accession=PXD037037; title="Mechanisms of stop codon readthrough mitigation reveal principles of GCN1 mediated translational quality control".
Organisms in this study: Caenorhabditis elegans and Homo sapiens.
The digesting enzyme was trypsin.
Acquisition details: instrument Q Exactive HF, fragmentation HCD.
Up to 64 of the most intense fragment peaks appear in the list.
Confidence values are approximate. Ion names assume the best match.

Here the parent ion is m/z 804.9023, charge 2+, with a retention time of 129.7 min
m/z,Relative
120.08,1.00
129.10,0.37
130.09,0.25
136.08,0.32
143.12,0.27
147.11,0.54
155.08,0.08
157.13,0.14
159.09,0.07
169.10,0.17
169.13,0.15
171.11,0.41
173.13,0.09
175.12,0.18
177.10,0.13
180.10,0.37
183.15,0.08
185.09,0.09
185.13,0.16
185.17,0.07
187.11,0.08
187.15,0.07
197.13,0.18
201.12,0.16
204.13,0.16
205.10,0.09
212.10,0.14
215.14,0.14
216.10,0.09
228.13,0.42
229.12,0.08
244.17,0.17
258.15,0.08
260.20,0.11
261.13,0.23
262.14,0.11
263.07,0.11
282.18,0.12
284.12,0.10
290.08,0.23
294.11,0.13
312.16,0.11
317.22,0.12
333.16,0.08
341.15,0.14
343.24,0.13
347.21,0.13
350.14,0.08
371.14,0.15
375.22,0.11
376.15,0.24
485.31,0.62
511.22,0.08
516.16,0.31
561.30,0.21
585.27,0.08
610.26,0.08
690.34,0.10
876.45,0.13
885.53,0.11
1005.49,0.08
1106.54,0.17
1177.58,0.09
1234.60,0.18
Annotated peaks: {"y1": 147.11, "y2": 262.14, "y3": 375.22, "y4": 561.30, "y5": 690.34, "y7": 876.45, "y8": 1005.49, "y9": 1106.54, "y10": 1177.58, "b2": 171.11, "b3": 228.13, "y1-18": 129.10, "y1-17": 130.09, "a2": 143.12, "AGFG internal": 333.16, "imm(F)": 120.08, "imm(W)": 159.09}
Interpretation: VAGFGATESVEWLDK (0.99)
Modified residues: none; Theoretical neutral mass: 1607.7831 Da; Mass error: +4.3 ppm; Explained intensity: 38%; Bonds covered: 11 of 14; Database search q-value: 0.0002; Observed mass: 1607.790 Da
Looks chimeric with: LM[+15.9949]DYAIASQIPALGK, 2+, precursor 803.93. Ions: y2 204.13, b2 261.13, y3 317.22, b3 376.15, y5 485.31, b5 610.26